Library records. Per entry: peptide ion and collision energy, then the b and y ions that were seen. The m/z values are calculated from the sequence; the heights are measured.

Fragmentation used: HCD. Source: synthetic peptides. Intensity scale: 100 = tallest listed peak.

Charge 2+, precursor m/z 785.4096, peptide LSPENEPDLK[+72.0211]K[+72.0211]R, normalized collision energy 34
(175.119,37) = y1
(201.123,7) = b2
(298.176,7) = b3
(375.235,5) = y2
(450.761,5) = y6++
(575.351,8) = y3
(685.352,18) = y10++
(688.435,20) = y4
(803.462,7) = y5
(900.515,100) = y6
(1029.557,25) = y7
(1143.600,40) = y8
(1272.643,19) = y9
(1369.696,11) = y10

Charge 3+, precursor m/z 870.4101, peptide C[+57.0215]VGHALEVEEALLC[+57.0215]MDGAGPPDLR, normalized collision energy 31
(175.119,22) = y1
(202.119,6) = y3++
(288.203,100) = y2
(299.171,30) = y5++
(363.201,6) = y7++
(433.713,14) = b8++
(454.187,4) = b4
(500.283,6) = y4
(562.756,36) = b10++
(597.336,98) = y5
(598.274,47) = b11++
(654.357,78) = y6
(767.350,26) = b7
(782.416,89) = y8
(866.419,43) = b8
(872.406,28) = y16++
(897.442,52) = y9
(995.461,61) = b9
(1028.483,42) = y10
(1124.504,42) = b10
(1188.514,27) = y11
(1195.541,16) = b11
(1301.598,32) = y12
(1421.709,55) = b13

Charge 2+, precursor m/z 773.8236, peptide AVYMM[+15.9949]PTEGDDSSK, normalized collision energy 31
(147.113,21) = y1
(171.113,21) = b2
(234.145,6) = y2
(321.177,8) = y3
(334.176,22) = b3
(436.204,3) = y4
(465.217,5) = b4
(468.201,2) = y9++
(541.719,6) = y10++
(608.252,4) = y6
(612.252,5) = b5
(737.295,21) = y7
(738.305,9) = y13++
(838.342,6) = y8
(935.395,100) = y9
(1082.431,25) = y10
(1213.471,9) = y11
(1376.534,8) = y12

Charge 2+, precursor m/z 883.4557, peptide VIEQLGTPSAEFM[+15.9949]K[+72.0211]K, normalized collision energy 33
(147.113,14) = y1
(213.160,62) = b2
(342.202,26) = b3
(347.229,21) = y2
(470.261,32) = b4
(494.264,23) = y3
(513.252,8) = y8++
(583.345,7) = b5
(641.333,21) = y4
(770.375,11) = y5
(841.412,12) = y6
(928.444,5) = y7
(1025.497,100) = y8
(1126.545,10) = y9
(1183.566,48) = y10
(1296.650,16) = y11
(1553.752,6) = y13

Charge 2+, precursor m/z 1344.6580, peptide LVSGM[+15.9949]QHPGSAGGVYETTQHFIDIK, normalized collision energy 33
(213.160,18) = b2
(260.197,45) = y2
(357.213,19) = b4
(375.224,18) = y3
(488.308,38) = y4
(635.376,65) = y5
(769.366,100) = b7
(772.435,61) = y6
(883.441,15) = y16++
(1001.541,15) = y8
(1027.473,44) = b20++
(1101.008,22) = b21++
(1102.589,18) = y9
(1157.550,16) = b22++
(1215.063,55) = b23++
(1294.621,22) = b14
(1394.695,16) = y11
(1919.950,54) = y18

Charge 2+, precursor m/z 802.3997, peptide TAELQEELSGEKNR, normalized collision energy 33
(173.092,6) = b2
(175.119,100) = y1
(302.135,19) = b3
(415.219,27) = b4
(543.277,25) = b5
(672.320,20) = b6
(801.362,9) = b7
(803.437,13) = y7
(932.480,13) = y8

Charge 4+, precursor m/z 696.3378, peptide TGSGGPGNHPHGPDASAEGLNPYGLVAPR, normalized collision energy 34
(159.076,8) = b2
(175.119,14) = y1
(246.108,2) = b3
(272.172,7) = y2
(343.209,20) = y3
(360.151,2) = b5
(436.753,22) = y8++
(442.277,23) = y4
(555.361,12) = y5
(612.383,100) = y6
(628.269,2) = b8
(634.774,7) = b14++
(670.292,10) = b15++
(713.808,11) = b16++
(749.327,11) = b17++
(765.327,10) = b9
(775.446,35) = y7
(813.848,13) = b18++
(842.359,64) = b19++
(872.499,78) = y8
(898.901,17) = b20++
(955.922,31) = b21++
(986.542,8) = y9
(999.439,8) = b11
(1114.491,3) = b24++
(1268.540,5) = b14

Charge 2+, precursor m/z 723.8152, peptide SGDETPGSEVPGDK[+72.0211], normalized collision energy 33
(145.061,19) = b2
(219.134,10) = y1
(260.088,40) = b3
(389.130,7) = b4
(479.230,11) = y9++
(488.235,46) = y4
(490.178,13) = b5
(587.304,9) = y5
(957.452,100) = y9

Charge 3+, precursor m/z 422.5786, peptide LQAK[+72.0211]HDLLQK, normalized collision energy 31
(138.089,9) = y2++
(147.113,90) = y1
(242.150,44) = b2
(257.155,17) = b4++
(275.171,28) = y2
(308.687,2) = y5++
(313.187,5) = b3
(377.216,35) = y6++
(383.198,34) = b6++
(388.255,15) = y3
(439.740,6) = b7++
(477.274,21) = y7++
(496.282,7) = b8++
(501.340,27) = y4
(512.793,100) = y8++
(513.303,30) = b4
(576.822,30) = y9++
(616.366,35) = y5
(753.425,40) = y6
(765.389,8) = b6
(878.473,22) = b7
(953.541,5) = y7
(991.557,2) = b8

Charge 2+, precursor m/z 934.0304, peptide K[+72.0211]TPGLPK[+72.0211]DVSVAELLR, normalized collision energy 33
(175.119,47) = y1
(288.203,10) = y2
(302.171,36) = b2
(401.287,8) = y3
(456.245,12) = b4
(530.330,5) = y4
(569.329,10) = b5
(601.367,12) = y5
(649.869,78) = y11++
(706.411,7) = y12++
(783.448,12) = y14++
(787.467,27) = y7
(886.536,20) = y8
(1001.563,29) = y9
(1201.679,10) = y10
(1298.731,100) = y11
(1565.890,11) = y14

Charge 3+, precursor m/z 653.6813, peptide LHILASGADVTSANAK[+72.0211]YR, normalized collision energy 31
(175.119,91) = y1
(251.150,79) = b2
(318.197,8) = b6++
(338.182,18) = y2
(364.234,53) = b3
(439.740,57) = b9++
(441.227,3) = y7++
(477.318,14) = b4
(538.298,7) = y3
(541.285,8) = y9++
(548.355,18) = b5
(609.336,31) = y4
(635.388,16) = b6
(692.409,2) = b7
(706.344,8) = y13++
(723.378,37) = y5
(763.446,22) = b8
(794.416,41) = y6
(878.473,72) = b9
(881.448,80) = y7
(977.541,5) = b10
(982.495,100) = y8
(1078.589,49) = b11
(1081.564,5) = y9

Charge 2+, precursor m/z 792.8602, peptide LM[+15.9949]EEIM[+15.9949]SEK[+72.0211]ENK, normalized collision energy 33
(147.113,15) = y1
(261.127,100) = b2
(261.156,44) = y2
(390.169,41) = b3
(390.198,23) = y3
(519.212,55) = b4
(533.758,2) = y8++
(590.314,58) = y4
(632.296,9) = b5
(719.357,17) = y5
(736.318,6) = y11++
(779.331,4) = b6
(806.389,86) = y6
(953.424,78) = y7
(1066.509,47) = y8
(1195.551,27) = y9
(1324.565,67) = b10
(1324.594,67) = y10